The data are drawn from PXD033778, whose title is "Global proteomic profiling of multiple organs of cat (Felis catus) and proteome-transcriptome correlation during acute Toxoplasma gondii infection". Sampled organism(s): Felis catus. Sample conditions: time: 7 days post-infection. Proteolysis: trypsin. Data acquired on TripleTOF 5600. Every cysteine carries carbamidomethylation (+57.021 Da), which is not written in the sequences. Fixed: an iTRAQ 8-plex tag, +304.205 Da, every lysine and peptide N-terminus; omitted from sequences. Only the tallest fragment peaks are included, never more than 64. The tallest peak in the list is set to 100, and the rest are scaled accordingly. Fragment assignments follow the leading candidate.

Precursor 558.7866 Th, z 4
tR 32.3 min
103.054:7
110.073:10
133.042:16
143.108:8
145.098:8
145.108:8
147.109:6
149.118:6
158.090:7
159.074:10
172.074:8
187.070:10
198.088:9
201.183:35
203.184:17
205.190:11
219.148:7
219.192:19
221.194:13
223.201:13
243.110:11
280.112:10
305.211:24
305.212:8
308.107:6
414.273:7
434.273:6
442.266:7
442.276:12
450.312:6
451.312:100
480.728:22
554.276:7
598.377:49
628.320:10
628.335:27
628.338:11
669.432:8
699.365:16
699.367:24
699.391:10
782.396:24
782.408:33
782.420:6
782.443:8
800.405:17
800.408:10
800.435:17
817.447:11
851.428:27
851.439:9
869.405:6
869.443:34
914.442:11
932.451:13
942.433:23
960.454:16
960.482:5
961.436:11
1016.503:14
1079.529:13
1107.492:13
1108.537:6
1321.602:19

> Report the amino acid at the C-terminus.
K (lysine).

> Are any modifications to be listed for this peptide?
None to report.

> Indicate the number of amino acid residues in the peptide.
Residues: 15.

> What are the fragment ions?
- imm. H, 110.073
- imm. C(cam), 133.042
- int AGN, 243.110
- whole tag, 305.211
- a1, 414.273
- b1, 442.276
- y1, 451.312
- b6^2, 480.728
- parent-18^4, 554.276
- y2, 598.377
- b3, 628.335
- y3, 669.432
- b4, 699.367
- b5-18, 782.408
- b5, 800.408
- a6, 932.451
- b6-18, 942.433
- b6, 960.454
- b9, 1321.602

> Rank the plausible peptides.
HDAATCFVDAGNAFK
Reliability: 99%
Runners-up: none

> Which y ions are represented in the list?
y1, y2 and y3.

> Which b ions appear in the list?
b1, b3, b4, b5, b6 and b9.